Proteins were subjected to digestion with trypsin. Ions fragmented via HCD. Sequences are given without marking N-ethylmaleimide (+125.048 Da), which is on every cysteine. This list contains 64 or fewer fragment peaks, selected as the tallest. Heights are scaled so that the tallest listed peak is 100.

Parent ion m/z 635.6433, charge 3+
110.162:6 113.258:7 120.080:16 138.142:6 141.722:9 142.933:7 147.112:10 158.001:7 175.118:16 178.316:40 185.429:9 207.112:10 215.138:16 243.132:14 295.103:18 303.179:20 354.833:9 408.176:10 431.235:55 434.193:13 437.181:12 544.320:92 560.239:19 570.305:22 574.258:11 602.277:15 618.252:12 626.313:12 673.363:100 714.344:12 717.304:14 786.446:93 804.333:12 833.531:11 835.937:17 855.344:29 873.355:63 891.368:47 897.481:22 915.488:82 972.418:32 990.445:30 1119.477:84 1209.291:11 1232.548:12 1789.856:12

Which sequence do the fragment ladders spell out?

The precursor appears at m/z 635.6433 with charge 3+; its neutral mass is 1903.908 Da.

For the y series, read from the C-terminus and start from water plus a proton (19.018):
y1 175.118: +156.100 = R
y2 303.179: +128.061 = Q
y3 431.235: +128.056 = Q
y4 544.320: +113.085 = L/I
y5 673.363: +129.043 = E
y6 786.446: +113.083 = L/I
y7 915.488: +129.042 = E
Mass difference, last y ion to MH+: 989.43 = an open gap

Start at 1.007 (a proton) and follow the b series from the N-terminus:
b? 602.277: +601.270 = an open gap
b? 717.304: +115.027 = D
b? 804.333: +87.029 = S
b? 891.368: +87.035 = S
b? 990.445: +99.077 = V
b? 1119.477: +129.032 = E
b? 1232.548: +113.071 = L/I

Together the steps give <601.270>DSSVELELQQR, with each open stretch written as its mass. Leu and Ile weigh the same, so both are written L.

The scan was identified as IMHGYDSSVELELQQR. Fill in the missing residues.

IMHGY weighs 601.268, for the gap of 601.270.
Whole peptide: calculated 1903.910 Da, measured 1903.908.

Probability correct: 99%
Annotated peaks: 673.36 [y5], 786.45 [y6], 544.32 [y4], 1119.48 [b10], 915.49 [y7], 873.36 [b8-H2O], 431.24 [y3], 891.37 [b8], 972.42 [b9-H2O], 990.45 [b9], 897.48 [y7-H2O], 303.18 [y2], 560.24 [b10++], 215.14 [internal-EL-CO], 175.12 [y1], 602.28 [b5], 243.13 [internal-EL], 717.30 [b6], 437.18 [b8-H2O++], 804.33 [b7], 1232.55 [b11]